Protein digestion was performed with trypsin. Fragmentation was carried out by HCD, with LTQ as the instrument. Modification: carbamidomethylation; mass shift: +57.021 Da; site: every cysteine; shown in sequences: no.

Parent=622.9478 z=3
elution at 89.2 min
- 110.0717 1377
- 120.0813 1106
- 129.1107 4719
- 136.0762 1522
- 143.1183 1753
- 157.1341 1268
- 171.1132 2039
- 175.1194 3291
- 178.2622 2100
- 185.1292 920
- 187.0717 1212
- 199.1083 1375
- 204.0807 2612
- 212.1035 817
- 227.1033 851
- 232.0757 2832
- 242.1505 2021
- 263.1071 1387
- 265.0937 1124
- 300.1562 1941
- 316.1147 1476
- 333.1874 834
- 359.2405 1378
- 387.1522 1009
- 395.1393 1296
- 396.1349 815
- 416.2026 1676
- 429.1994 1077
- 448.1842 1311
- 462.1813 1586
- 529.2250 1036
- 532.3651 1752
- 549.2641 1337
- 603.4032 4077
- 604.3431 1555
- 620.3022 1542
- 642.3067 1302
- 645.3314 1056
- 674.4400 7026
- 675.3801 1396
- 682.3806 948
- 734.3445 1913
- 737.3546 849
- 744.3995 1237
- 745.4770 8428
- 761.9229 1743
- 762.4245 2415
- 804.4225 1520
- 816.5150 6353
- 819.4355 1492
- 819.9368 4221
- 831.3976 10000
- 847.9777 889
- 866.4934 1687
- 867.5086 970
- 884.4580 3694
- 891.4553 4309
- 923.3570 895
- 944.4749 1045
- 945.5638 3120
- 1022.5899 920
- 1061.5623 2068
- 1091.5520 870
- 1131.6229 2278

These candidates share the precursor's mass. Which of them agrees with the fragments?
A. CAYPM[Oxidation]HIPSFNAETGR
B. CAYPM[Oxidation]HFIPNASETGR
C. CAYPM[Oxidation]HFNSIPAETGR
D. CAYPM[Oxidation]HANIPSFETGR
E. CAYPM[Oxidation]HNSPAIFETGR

CAYPM[Oxidation]HFIPNASETGR, option B. b and y ions matched: 5 for A, 13 for B, 8 for C, 5 for D and 5 for E.

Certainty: very strong
Assignments: 110.0717: immonium H, 120.0813: immonium F, 136.0762: immonium Y, 175.1194: y1, 204.0807: a2, 232.0757: b2, 333.1874: y3, 395.1393: b3, 416.2026: y8++, 462.1813: b7++, 529.2250: internal PM[Oxidation]HF, 549.2641: y5, 620.3022: y6, 642.3067: internal PM[Oxidation]HFI, 734.3445: y7, 831.3976: y8, 923.3570: b7, 944.4749: y9, 1091.5520: y10